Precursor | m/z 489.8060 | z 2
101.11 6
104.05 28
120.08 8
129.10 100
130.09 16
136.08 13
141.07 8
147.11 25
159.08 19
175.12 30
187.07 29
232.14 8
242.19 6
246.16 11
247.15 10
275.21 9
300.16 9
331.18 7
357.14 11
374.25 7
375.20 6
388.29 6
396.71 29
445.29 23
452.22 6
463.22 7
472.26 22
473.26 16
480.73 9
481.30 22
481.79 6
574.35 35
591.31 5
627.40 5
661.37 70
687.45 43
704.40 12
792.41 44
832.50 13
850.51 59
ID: KYLGELKK
Confidence: high
Mass error: +6.6 ppm
Intensity explained: 48%
Bond coverage: 6 of 7
Protein: Beta sliding clamp (dnaN, Q72G58)
Residues: 202-209
Measured neutral mass: 977.597 Da
Stretches of unproven order: G4-E5
Assignments:
101.11,a1
129.10,y1-18
130.09,y1-17
136.08,imm(Y)
147.11,y1
275.21,y2
300.16,int. LGE
388.29,y3
463.22,int. YLGE
481.30,precursor-17^2
574.35,y5
591.31,b5
687.45,y6
704.40,b6
832.50,b7
850.51,y7

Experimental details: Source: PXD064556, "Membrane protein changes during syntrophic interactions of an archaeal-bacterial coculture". Species listed for the study: Nitratidesulfovibrio vulgaris str. Hildenborough and Methanococcus maripaludis S2. Experimental condition: material: whole cells; medium: CCMA medium, anaerobic, 37 °C; time: stationary phase. Proteins were subjected to digestion with trypsin. Acquired on Orbitrap Exploris 480 with HCD.